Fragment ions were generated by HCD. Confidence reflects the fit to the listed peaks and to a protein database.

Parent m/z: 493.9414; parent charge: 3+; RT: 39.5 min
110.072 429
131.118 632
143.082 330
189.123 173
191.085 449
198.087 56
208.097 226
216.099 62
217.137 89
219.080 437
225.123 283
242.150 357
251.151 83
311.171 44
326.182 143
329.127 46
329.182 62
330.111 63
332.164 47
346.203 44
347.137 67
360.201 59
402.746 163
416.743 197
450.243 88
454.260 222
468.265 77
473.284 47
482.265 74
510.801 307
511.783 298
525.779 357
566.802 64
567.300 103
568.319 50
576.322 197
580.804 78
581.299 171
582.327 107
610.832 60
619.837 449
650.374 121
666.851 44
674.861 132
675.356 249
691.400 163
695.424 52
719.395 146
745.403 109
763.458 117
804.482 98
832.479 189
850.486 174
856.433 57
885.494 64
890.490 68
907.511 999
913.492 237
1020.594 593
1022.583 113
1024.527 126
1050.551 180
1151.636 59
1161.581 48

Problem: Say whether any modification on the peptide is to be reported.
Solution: None.

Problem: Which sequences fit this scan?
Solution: LQSMLGSLRPAHLG [secure, 99%]

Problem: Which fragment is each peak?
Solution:
189.12: y2
326.18: y3
650.37: y6
763.46: y7
850.49: y8
907.51: y9
454.26: y9²⁺
1020.59: y10
510.80: y10²⁺
1151.64: y11
576.32: y11²⁺
619.84: y12²⁺
242.15: b2
329.18: b3
832.48: y8-H2O
416.74: y8-H2O²⁺
890.49: y9-NH3
610.83: y12-H2O²⁺
674.86: y13-H2O²⁺
675.36: y13-NH3²⁺
225.12: b2-NH3
311.17: b3-H2O
191.09: int SM-CO
198.09: int QS-H2O
216.10: int QS
219.08: int SM
251.15: int HL
329.13: int QSM-H2O
332.16: int SML
347.14: int QSM
110.07: imm(H)

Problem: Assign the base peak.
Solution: The ion observed at m/z 907.511 is y9. It represents the last 9 residues (GSLRPAHLG), charge 1+.